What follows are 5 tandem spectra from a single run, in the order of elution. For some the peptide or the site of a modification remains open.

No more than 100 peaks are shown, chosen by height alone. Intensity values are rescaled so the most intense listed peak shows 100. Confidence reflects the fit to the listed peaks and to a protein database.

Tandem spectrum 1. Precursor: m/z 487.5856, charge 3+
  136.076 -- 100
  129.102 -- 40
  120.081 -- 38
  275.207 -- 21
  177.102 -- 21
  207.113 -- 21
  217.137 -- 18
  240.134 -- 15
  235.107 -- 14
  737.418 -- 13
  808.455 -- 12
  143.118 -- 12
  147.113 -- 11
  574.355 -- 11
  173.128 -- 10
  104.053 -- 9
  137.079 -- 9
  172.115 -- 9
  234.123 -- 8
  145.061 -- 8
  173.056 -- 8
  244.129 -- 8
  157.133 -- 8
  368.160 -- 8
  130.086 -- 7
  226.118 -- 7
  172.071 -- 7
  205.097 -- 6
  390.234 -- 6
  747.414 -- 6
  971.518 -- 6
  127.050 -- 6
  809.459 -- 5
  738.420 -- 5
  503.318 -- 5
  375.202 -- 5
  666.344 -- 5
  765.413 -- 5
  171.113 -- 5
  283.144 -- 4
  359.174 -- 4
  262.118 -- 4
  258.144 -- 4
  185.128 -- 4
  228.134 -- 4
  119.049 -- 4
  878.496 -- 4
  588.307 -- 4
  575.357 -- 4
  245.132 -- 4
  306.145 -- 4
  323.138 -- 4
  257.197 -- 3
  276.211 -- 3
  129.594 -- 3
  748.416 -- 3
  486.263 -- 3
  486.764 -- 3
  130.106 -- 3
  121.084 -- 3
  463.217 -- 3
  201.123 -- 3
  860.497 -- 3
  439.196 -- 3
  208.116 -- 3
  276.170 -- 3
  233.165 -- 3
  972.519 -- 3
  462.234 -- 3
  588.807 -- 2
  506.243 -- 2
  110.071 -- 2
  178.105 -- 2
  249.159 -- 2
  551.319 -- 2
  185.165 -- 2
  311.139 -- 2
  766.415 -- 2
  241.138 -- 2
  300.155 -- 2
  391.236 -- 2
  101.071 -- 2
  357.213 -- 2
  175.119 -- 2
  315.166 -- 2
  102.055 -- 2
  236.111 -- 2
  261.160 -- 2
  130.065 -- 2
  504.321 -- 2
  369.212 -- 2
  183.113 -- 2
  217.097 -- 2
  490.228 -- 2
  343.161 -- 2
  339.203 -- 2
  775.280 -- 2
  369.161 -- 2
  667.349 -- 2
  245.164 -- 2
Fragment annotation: immonium F (120.08), immonium F iso1 (121.08), y1-H2O+ (129.10), y2-NH3++ (129.59), y1-NH3+ (130.09), immonium Y (136.08), immonium Y iso1 (137.08), internal GI-CO (143.12), a2+ (145.06), y1+ (147.11), internal AL-CO (157.13), internal GI (171.11), b2+ (173.06), internal GF-CO (177.10), internal GF-CO iso1 (178.11), internal AL (185.13), internal GF (205.10), internal YA-CO (207.11), internal YA-CO iso1 (208.12), internal GIG (228.13), internal YA (235.11), internal YA iso1 (236.11), internal DK (244.13), y2-H2O+ (257.20), a3+ (258.14), y2+ (275.21), y2+ iso1 (276.21), internal FY-CO (283.14), internal ALD (300.16), internal AYA (306.15), internal FY (311.14), a4+ (315.17), b4+ (343.16), internal LDK (357.21), internal GFY (368.16), internal GFY iso1 (369.16), y6++ (369.21), internal GIGF (375.20), y3+ (390.23), y3+ iso1 (391.24), internal GFYA (439.20), a5+ (462.23), internal YALD (463.22), b5+ (490.23), y4+ (503.32), y4+ iso1 (504.32), y5+ (574.36), y5+ iso1 (575.36), y10++ (588.31), y10++ iso1 (588.81), y6+ (737.42), y6+ iso1 (738.42), y7+ (808.46), y7+ iso1 (809.46), y8+ (971.52), y8+ iso1 (972.52)
Proposed sequence: N[Deamidated]GIGFYAYALDKK
Match confidence: 98%
Lower-ranked matches: none
Error: +0.2 ppm
Order not fixed by the main ion series: N1-G2

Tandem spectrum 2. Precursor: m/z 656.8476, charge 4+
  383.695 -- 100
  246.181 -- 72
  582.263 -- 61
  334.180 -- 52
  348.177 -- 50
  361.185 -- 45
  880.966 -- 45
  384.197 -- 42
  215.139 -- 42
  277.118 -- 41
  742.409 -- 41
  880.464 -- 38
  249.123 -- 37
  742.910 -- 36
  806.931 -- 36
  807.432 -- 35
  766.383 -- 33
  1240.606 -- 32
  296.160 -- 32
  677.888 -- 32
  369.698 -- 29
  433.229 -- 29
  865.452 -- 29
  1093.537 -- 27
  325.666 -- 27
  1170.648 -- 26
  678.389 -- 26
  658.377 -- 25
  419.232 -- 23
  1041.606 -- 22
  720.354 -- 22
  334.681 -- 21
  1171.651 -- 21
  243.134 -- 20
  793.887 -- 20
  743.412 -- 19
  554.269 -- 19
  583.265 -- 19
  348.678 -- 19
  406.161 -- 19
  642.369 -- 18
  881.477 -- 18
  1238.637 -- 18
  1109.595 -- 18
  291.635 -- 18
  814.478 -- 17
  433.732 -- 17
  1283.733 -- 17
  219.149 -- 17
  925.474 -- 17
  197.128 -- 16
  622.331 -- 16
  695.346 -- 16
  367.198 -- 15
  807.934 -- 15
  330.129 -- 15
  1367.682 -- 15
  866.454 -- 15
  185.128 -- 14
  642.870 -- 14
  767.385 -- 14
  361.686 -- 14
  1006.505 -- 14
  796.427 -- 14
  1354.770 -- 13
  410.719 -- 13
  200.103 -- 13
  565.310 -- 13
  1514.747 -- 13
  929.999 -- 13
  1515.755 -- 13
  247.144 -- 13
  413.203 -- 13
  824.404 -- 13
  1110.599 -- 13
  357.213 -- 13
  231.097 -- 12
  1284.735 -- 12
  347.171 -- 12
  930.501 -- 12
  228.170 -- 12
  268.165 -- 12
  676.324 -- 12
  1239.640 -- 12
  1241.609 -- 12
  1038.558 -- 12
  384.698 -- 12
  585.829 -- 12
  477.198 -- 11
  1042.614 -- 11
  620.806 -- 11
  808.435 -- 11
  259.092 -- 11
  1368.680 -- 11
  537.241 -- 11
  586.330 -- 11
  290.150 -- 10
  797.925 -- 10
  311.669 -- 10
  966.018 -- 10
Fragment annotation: y2-H2O+ (228.17), y2+ (246.18), b5++ (291.64), internal EEA (330.13), b6++ (348.18), b6++ iso1 (348.68), y3-H2O+ (357.21), b7++ (383.70), b7++ iso1 (384.20), b7++ iso2 (384.70), internal FEE (406.16), internal PSVE (413.20), b8++ (433.23), b8++ iso1 (433.73), internal FEEA (477.20), a5+ (554.27), b5+ (582.26), b5+ iso1 (583.27), y10++ (585.83), y10++ iso1 (586.33), y11++ (642.37), y11++ iso1 (642.87), y12++ (677.89), y12++ iso1 (678.39), b6+ (695.35), y13++ (742.41), y13++ iso1 (742.91), y13++ iso2 (743.41), b7+ (766.38), b7+ iso1 (767.39), y14-H2O++ (797.93), y14++ (806.93), y14++ iso1 (807.43), y14++ iso2 (807.93), y14++ iso3 (808.44), y7+ (814.48), b8+ (865.45), b8+ iso1 (866.45), y15++ (880.46), y15++ iso1 (880.97), y16++ (930.00), y16++ iso1 (930.50), y9+ (1041.61), y9+ iso1 (1042.61), y10+ (1170.65), y10+ iso1 (1171.65), y11+ (1283.73), y11+ iso1 (1284.74), y12+ (1354.77)
Proposed sequence: [Carbamidomethyl]-SGKDHLAVFEEALENIRPSVEVK
Match confidence: 55%
Lower-ranked matches: SGK[Carbamidomethyl]DHLAVFEEALENIRPSVEVK 10%; anything else 35%

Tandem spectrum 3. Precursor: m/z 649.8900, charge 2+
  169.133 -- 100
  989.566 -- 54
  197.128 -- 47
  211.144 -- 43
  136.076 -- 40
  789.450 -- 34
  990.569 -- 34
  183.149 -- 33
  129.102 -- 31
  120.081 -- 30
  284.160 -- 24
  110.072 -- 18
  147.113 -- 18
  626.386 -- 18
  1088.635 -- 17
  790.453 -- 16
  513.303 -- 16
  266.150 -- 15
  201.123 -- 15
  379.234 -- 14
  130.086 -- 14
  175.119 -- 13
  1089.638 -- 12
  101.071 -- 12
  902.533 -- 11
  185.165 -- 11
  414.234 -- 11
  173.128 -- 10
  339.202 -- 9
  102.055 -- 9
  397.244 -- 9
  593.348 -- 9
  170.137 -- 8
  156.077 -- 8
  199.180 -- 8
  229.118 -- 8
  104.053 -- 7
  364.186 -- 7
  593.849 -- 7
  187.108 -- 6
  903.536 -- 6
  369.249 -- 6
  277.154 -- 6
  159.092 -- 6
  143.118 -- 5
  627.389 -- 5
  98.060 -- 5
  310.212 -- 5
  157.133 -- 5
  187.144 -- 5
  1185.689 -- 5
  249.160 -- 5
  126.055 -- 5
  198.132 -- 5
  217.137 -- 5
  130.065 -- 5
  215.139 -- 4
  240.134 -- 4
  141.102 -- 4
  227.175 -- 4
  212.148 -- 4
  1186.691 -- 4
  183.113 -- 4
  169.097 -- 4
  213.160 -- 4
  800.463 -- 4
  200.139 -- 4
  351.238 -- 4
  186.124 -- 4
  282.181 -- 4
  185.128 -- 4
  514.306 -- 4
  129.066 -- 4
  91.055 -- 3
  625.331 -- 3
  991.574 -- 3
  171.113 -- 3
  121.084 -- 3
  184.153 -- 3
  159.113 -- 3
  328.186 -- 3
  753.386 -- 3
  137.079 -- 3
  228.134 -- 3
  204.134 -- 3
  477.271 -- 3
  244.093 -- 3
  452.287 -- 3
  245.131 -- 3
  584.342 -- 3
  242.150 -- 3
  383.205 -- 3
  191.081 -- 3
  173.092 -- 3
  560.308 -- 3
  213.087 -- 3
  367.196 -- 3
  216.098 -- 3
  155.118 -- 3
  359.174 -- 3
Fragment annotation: y1-H2O+ (129.10), y1-NH3+ (130.09), immonium Y (136.08), immonium Y iso1 (137.08), y1+ (147.11), a2+ (183.15), a2+ iso1 (184.15), b2+ (211.14), b2+ iso1 (212.15), internal PVS-H2O (266.15), internal PVS (284.16), b3+ (310.21), internal SIY (364.19), internal LVN[Ammonia-loss]G (367.20), a4+ (369.25), b4-H2O+ (379.23), b4+ (397.24), y4+ (414.23), internal SIYL (477.27), y5+ (513.30), y5+ iso1 (514.31), internal PVSIY (560.31), y11-H2O++ (584.34), y11++ (593.35), y11++ iso1 (593.85), y6+ (626.39), y6+ iso1 (627.39), y7+ (789.45), y7+ iso1 (790.45), y8+ (902.53), y8+ iso1 (903.54), y9+ (989.57), y9+ iso1 (990.57), y9+ iso2 (991.57), y10+ (1088.64), y10+ iso1 (1089.64), y11+ (1185.69), y11+ iso1 (1186.69)
Proposed sequence: IPVSIYLVN[Ammonia-loss]GIK
Match confidence: 65%
Lower-ranked matches: anything else 35%

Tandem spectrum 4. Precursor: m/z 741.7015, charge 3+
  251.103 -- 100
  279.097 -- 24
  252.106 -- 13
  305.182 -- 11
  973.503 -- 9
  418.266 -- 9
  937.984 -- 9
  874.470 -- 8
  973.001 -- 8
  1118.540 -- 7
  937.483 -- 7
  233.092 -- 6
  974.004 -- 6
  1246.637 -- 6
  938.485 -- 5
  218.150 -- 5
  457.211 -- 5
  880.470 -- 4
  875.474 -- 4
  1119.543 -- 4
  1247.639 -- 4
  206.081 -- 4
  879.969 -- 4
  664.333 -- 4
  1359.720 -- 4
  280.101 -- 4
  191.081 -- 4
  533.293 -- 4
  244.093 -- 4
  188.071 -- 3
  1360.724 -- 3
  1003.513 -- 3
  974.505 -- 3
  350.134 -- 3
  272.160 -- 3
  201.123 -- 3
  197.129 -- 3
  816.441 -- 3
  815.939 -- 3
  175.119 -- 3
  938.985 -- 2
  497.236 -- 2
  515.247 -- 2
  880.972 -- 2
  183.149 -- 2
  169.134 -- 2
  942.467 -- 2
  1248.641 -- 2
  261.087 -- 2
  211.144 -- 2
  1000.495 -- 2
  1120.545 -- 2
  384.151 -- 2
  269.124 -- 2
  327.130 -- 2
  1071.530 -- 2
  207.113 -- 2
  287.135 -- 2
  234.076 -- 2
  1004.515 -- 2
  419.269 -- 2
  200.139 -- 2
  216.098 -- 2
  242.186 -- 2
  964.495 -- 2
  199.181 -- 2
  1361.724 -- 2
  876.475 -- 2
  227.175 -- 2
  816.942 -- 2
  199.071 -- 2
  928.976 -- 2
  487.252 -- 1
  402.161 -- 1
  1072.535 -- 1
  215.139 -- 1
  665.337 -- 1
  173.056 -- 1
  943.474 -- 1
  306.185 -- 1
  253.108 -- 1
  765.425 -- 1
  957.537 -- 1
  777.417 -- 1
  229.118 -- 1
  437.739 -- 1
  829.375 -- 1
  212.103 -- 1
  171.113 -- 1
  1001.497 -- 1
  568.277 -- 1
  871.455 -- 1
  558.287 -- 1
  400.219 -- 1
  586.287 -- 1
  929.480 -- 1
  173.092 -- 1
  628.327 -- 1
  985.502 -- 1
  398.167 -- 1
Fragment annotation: internal GL (171.11), internal N[Deamidated]G (173.06), internal AT (173.09), internal PL-CO (183.15), internal LL-CO (199.18), y2-H2O+ (200.14), y2-NH3+ (201.12), internal PL (211.14), y2+ (218.15), internal LL (227.18), internal DI (229.12), internal LK (242.19), internal AN[Deamidated]G (244.09), a2+ (251.10), a2+ iso1 (252.11), a2+ iso2 (253.11), b2-H2O+ (261.09), internal TGL (272.16), b2+ (279.10), b2+ iso1 (280.10), internal GATG (287.14), y3+ (305.18), y3+ iso1 (306.19), b3+ (350.13), y4+ (418.27), y4+ iso1 (419.27), y8++ (437.74), internal PLMD (457.21), y5+ (533.29), y6+ (664.33), y6+ iso1 (665.34), y7+ (777.42), y15++ (815.94), y15++ iso1 (816.44), y15++ iso2 (816.94), y17-NH3++ (871.46), y8+ (874.47), y8+ iso1 (875.47), y8+ iso2 (876.48), y17++ (879.97), y17++ iso1 (880.47), y17++ iso2 (880.97), y18-NH3++ (928.98), y18-NH3++ iso1 (929.48), y18++ (937.48), y18++ iso1 (937.98), y18++ iso2 (938.49), y18++ iso3 (938.99), y19-NH3++ (964.50), y19++ (973.00), y19++ iso1 (973.50), y19++ iso2 (974.00), y19++ iso3 (974.51), y9-H2O+ (985.50), y9+ (1003.51), y9+ iso1 (1004.52), y10+ (1118.54), y10+ iso1 (1119.54), y10+ iso2 (1120.55), y11+ (1246.64), y11+ iso1 (1247.64), y11+ iso2 (1248.64), y12+ (1359.72), y12+ iso1 (1360.72), y12+ iso2 (1361.72)
Proposed sequence: DYAN[Deamidated]GATGLLKDEPLMDISAK
Match confidence: 90%
Lower-ranked matches: none
Error: +2.2 ppm
Order not fixed by the main ion series: D1-Y2, G5-A6, T7-L9, A20-K21

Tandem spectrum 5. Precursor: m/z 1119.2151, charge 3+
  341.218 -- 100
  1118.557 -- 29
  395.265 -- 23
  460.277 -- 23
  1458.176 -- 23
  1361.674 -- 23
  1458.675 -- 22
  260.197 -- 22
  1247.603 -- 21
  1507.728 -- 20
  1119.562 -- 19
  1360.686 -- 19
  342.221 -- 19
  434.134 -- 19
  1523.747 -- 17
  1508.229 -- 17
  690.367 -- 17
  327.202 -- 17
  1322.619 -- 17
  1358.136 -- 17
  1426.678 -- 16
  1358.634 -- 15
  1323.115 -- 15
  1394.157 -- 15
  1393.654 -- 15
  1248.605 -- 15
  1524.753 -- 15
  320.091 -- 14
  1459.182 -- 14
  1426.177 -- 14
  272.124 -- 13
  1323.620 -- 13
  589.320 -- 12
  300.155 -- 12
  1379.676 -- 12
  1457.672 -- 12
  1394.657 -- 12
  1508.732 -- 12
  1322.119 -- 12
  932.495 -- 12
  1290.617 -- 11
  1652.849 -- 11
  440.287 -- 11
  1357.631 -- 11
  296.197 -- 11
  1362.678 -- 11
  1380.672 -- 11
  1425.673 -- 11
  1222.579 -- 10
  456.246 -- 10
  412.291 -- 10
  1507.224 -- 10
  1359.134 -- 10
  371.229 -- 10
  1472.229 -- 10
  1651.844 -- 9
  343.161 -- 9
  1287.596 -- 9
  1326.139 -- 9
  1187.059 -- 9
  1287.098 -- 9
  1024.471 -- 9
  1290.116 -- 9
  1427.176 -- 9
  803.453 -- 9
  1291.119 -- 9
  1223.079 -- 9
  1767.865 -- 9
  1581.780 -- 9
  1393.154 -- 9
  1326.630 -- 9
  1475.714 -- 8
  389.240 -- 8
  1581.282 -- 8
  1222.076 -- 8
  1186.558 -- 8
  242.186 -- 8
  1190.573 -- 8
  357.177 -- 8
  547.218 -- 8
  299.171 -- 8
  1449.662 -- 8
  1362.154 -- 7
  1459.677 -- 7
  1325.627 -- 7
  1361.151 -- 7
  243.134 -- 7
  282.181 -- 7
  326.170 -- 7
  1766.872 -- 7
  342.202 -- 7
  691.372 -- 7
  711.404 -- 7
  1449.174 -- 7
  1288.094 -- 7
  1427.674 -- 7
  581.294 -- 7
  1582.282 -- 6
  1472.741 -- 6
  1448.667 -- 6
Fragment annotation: y2-H2O+ (242.19), internal EL (243.13), y2+ (260.20), internal EAA (272.12), internal VEA (300.16), internal NLV (327.20), b3+ (341.22), internal LVE (342.20), b3+ iso1 (342.22), internal EAAA (343.16), y3-H2O+ (371.23), y3+ (389.24), a4+ (412.29), b4+ (440.29), internal NLVE (456.25), y4+ (460.28), y5+ (589.32), y6+ (690.37), y6+ iso1 (691.37), b7+ (711.40), y7+ (803.45), y8+ (932.50), y20++ (1186.56), y20++ iso1 (1187.06), y21++ (1222.08), y21++ iso1 (1222.58), y21++ iso2 (1223.08), y11+ (1247.60), y11+ iso1 (1248.61), y23-CH4SO++ (1290.12), y23-CH4SO++ iso1 (1290.62), y23-CH4SO++ iso2 (1291.12), y23++ (1322.12), y23++ iso1 (1322.62), y23++ iso2 (1323.12), y23++ iso3 (1323.62), y24-CH4SO++ (1325.63), y24-CH4SO++ iso1 (1326.14), y24-CH4SO++ iso2 (1326.63), y24++ (1357.63), y24++ iso1 (1358.14), y24++ iso2 (1358.63), y24++ iso3 (1359.13), y12+ (1360.69), y25-CH4SO++ (1361.15), y25++ (1393.15), y25++ iso1 (1393.65), y25++ iso2 (1394.16), y25++ iso3 (1394.66), y26-CH4SO++ (1425.67), y26-CH4SO++ iso1 (1426.18), y26-CH4SO++ iso2 (1426.68), y26-CH4SO++ iso3 (1427.18), y26-H2O++ (1448.67), y26-H2O++ iso1 (1449.17), y26++ (1457.67), y26++ iso1 (1458.18), y26++ iso2 (1458.68), y26++ iso3 (1459.18), y13+ (1523.75), y13+ iso1 (1524.75), y14+ (1651.84), y14+ iso1 (1652.85), y15+ (1766.87), y15+ iso1 (1767.87)
Proposed sequence: LNLVEAAAEASEELM[Oxidation]DKYLEGEELTEAEIK via the M+2 peak
Match confidence: 99%
Lower-ranked matches: none
Order not fixed by the main ion series: L1-L3, A8-E9, S11-M15, E20-E22, I29-K30

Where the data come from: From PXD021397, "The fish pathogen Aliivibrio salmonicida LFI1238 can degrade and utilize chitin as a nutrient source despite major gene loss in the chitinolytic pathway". In terms of species, the sample is from Aliivibrio salmonicida LFI1238. The sample: strain: LFI1238; medium: minimal medium with 1% beta-chitin as sole carbon source; time: mid-exponential phase. Proteolysis was carried out with trypsin. Fragmentation was carried out by HCD, with Q Exactive as the instrument.